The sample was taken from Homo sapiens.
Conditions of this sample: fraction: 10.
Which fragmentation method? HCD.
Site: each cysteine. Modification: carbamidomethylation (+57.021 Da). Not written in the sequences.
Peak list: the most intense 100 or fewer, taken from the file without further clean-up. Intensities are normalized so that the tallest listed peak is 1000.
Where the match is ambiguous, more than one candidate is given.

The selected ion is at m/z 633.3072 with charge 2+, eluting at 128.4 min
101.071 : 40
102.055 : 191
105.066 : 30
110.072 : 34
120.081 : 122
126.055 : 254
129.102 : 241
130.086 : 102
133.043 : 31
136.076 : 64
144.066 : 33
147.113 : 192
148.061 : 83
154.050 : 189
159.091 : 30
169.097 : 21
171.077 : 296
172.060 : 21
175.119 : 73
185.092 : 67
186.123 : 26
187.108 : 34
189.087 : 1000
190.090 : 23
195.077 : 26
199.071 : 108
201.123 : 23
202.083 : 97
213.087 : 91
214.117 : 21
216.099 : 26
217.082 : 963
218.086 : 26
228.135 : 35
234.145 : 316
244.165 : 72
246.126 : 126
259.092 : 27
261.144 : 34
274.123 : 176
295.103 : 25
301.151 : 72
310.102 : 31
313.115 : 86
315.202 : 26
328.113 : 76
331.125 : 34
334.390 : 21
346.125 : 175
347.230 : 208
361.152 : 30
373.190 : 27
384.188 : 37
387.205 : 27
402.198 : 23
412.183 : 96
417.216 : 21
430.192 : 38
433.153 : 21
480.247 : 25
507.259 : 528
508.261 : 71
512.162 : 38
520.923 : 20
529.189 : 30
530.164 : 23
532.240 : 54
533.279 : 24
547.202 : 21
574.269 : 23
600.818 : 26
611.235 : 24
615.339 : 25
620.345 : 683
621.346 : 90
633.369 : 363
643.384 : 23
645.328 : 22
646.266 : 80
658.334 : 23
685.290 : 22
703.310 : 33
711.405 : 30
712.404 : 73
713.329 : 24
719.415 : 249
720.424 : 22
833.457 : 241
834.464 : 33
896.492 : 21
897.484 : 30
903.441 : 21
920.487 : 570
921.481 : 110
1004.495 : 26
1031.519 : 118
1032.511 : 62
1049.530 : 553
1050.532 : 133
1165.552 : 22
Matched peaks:
| m/z | ion |
|---|---|
| 102.055 | immonium E |
| 129.102 | y1-H2O |
| 130.086 | y1-NH3 |
| 133.043 | immonium C(cam) |
| 147.113 | y1 |
| 186.123 | internal NV-CO |
| 189.087 | a2 |
| 190.090 | a2 13C |
| 199.071 | b2-H2O |
| 201.123 | internal LS |
| 202.083 | internal SN |
| 214.117 | internal NV |
| 217.082 | b2 |
| 218.086 | b2 13C |
| 234.145 | y2 |
| 246.126 | internal LC-CO |
| 259.092 | internal EE |
| 274.123 | internal LC |
| 301.151 | internal SNV |
| 313.115 | internal ESN-H2O |
| 328.113 | b3-H2O |
| 331.125 | internal ESN |
| 346.125 | b3 |
| 347.230 | y3 |
| 361.152 | internal CLS |
| 373.190 | internal VLC |
| 387.205 | internal LCL |
| 430.192 | internal ESNV |
| 433.153 | b4 |
| 507.259 | y4 |
| 508.261 | y4 13C |
| 529.189 | b5-H2O |
| 547.202 | b5 |
| 620.345 | y5 |
| 621.346 | y5 13C |
| 646.266 | b6 |
| 719.415 | y6 |
| 720.424 | y6 13C |
| 833.457 | y7 |
| 834.464 | y7 13C |
| 920.487 | y8 |
| 1031.519 | y9-H2O |
| 1049.530 | y9 |
| 1050.532 | y9 13C |
Proposed peptides:
  SEESNVLCLSK, 99%
Cleavages seen: 9 of 10
Organism: Homo sapiens